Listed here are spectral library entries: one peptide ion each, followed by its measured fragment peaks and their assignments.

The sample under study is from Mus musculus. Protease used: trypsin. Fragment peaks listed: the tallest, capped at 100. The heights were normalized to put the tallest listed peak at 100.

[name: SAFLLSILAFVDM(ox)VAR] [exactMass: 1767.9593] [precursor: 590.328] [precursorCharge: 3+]
#m/z	I(rel)	annotation
103.0545	3
110.0715	5
120.0808	100	F immonium
129.1024	6
130.0863	2
131.0814	23	a2
136.0757	7
143.0820	2
143.1172	2
147.1128	3
157.1331	5	internal-LA-CO
158.0921	2	y1-NH3
159.0767	12	b2
159.0903	3
162.7261	2
173.1282	6	internal-LS-CO
175.1186	9	y1
183.1140	2	internal-LS-H2O
184.0732	3
185.1282	4	internal-LA
187.1089	2
187.1453	2
191.1176	6	internal-AF-CO
199.1796	6	internal-LL-CO
201.1231	10	internal-LS
219.1122	4	internal-AF
219.1487	7	internal-FV-CO
227.1747	5	internal-LL
233.1640	8	internal-FL-CO
235.1062	2
246.1555	8	y2
247.1433	3	internal-FV
254.1486	2
261.1243	4
261.1594	7	internal-FL
288.1345	2	b3-H2O
296.1964	10	internal-LLS-H2O
297.9030	2
306.1441	17	b3
314.2061	6	internal-LLS
330.1798	3
332.1961	3	internal-AFL
341.1833	3
345.2242	4	y3
353.6821	2	y6 2+
360.1528	2
367.2342	4
375.1635	2
385.2442	2	internal-SILA
391.2334	2	a4
401.2187	6	b4-H2O
419.2294	6	b4
427.2925	2	internal-LLSI
428.2597	11	y4-CH4SO
443.2616	2
471.2259	2
480.3271	2
485.5023	2
488.2496	11
492.2590	10	y4
504.3188	2	a5
514.3032	6	b5-H2O
526.2618	2
532.3140	5	b5
543.2876	26	y5-CH4SO
583.3297	2
601.3327	11	b6-H2O
607.2860	31	y5
619.3431	4	b6
642.3544	17	y6-CH4SO
679.3934	2
696.3868	3
706.3536	18	y6
714.4212	7	b7-H2O
783.4070	2
789.4211	23	y7-CH4SO
792.4623	2
802.4902	2
809.4885	2
853.4216	16	y7
860.4626	18	y8-CH4SO
889.6732	2
924.4583	18	y8
973.5474	8	y9-CH4SO
974.5348	3
1037.5410	6	y9
1150.6323	2	y10
1237.6542	2	y11
Estimated probability: 0.99

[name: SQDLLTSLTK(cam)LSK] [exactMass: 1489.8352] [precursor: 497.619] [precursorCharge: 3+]
#m/z	I(rel)	annotation
102.0552	15
105.0661	98
110.0714	48
120.0809	54
129.1022	90	y1-H2O
130.0862	18	y1-NH3
136.0756	27
141.0653	16
141.1020	8
147.1129	21	y1
157.1329	11
158.0919	10
164.0328	11
169.0607	16
169.1335	14
171.0754	8
173.1276	17
175.1190	33
181.0606	43
186.0872	36
186.1232	18
187.1434	22
197.1286	18
198.0863	8	b2-H2O
199.0704	15	b2-NH3
199.1798	22
201.1231	87
212.1015	12
215.1388	29
216.0977	67	b2
227.1736	9
229.1181	78
233.1646	13
234.1454	22	y2
235.1182	9
240.1337	29
243.1327	9
244.0913	7
251.1476	8
261.1579	11
270.1441	13
284.1608	7	internal-LTS-H2O
287.1707	7
288.1335	10
297.1596	9
297.6620	10
302.1694	9	internal-LTS
310.2116	9
314.0967	17	b3-NH3
317.1989	9	y5 2+
331.1239	39	b3
342.2028	16	internal-DLL
347.2276	17	y3
372.1919	8
372.6945	11
373.7413	7	y6 2+
394.7446	7
400.2538	10	internal-LTK(cam)
401.2171	10
416.2160	9	a4
417.2592	21	y7 2+
425.2365	10
427.1812	7	b4-NH3
429.2343	9
443.2474	8	internal-DLLT
444.2098	10	b4
445.2621	8
458.2886	9
467.7813	29	y8 2+
472.7717	10
478.2768	37
524.3247	20	y9 2+
532.3445	27	y4
536.2765	10
544.3240	8
568.8186	11
569.3216	18
576.2869	8
591.3604	31
593.3152	44
600.3706	11
633.3934	69	y5
638.3744	9	y11 2+
653.3884	8
690.4147	8
692.3767	10
693.3839	12
701.4193	20
746.4760	40	y6
787.4817	75
806.4633	9
815.5009	8	y7-H2O
819.4215	8
820.4139	11
833.5081	86	y7
915.5715	9
916.5477	12	y8-H2O
934.5556	100	y8
1044.6237	9
1047.6401	23	y9
Estimated probability: 0.90

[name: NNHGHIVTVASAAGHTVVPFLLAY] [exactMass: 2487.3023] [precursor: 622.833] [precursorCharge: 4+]
#m/z	I(rel)	annotation
101.0719	3
110.0715	14	H immonium
119.0494	3
120.0810	26	F immonium
129.1025	13
130.0864	3
136.0757	37	Y immonium
141.1023	6
147.1125	6
157.1335	8	internal-LA-CO
159.0911	4
165.0546	14
169.0973	4
173.1288	15	internal-VT-CO
175.1190	5
182.0811	41	y1
183.1494	9
185.1284	9	internal-LA
185.1648	3	internal-IV-CO
199.1800	5	internal-LL-CO
201.1235	9	internal-VT
207.1122	5
211.1440	4
213.1601	3	internal-IV
217.1333	15	internal-PF-CO
227.1755	3	internal-LL
229.1183	3
235.1081	3	y2-H2O
245.1286	14	internal-PF
249.1603	3
253.1182	26	y2
337.1609	3	b6 2+
358.2128	5	internal-PFL
386.6953	4	b7 2+
428.2145	4	b8-H2O 2+
437.2220	3	b8 2+
468.2462	3
477.7482	5	b9-H2O 2+
486.7527	5	b9 2+
517.2547	3
522.2709	6	b10 2+
523.2647	10	b16 3+
546.9534	5
550.2846	4
553.2202	5
555.6482	3
555.9804	15
556.2885	8	b17 3+
560.2302	6	b5
589.3115	5	b18 3+
592.2997	4	b12-H2O 2+
594.2856	3
636.3497	5
636.8326	3	b13 2+
664.3007	8
673.3183	6	b6
675.3602	3
676.3602	3
683.2499	3
686.3477	3
695.3515	3
719.8698	4
723.3779	5
733.8685	7	b15 2+
748.9208	4
749.4305	9
762.3838	7
769.4103	4
769.9260	3
772.3825	7	b7
775.3826	7	b16-H2O 2+
775.8811	9	b16-NH3 2+
784.3896	23	b16 2+
785.4154	6
789.4401	3
793.3988	3
794.4158	4
811.9175	3
812.4185	5
816.9106	3
819.9251	5
824.9191	25	b17-H2O 2+
833.4697	7
833.9244	43	b17 2+
861.4464	3
869.4586	8
874.4500	9	b18-H2O 2+
874.9466	17	b18-NH3 2+
883.4576	100	b18 2+
926.4968	3
931.9866	3	b19 2+
972.5036	3	b9
991.5249	6
992.0298	9
994.5233	3
996.5226	3	b20-H2O 2+
997.0041	4	b20-NH3 2+
1005.5171	23	b20 2+
1034.4908	5
1329.6643	3	b14
Estimated probability: 0.99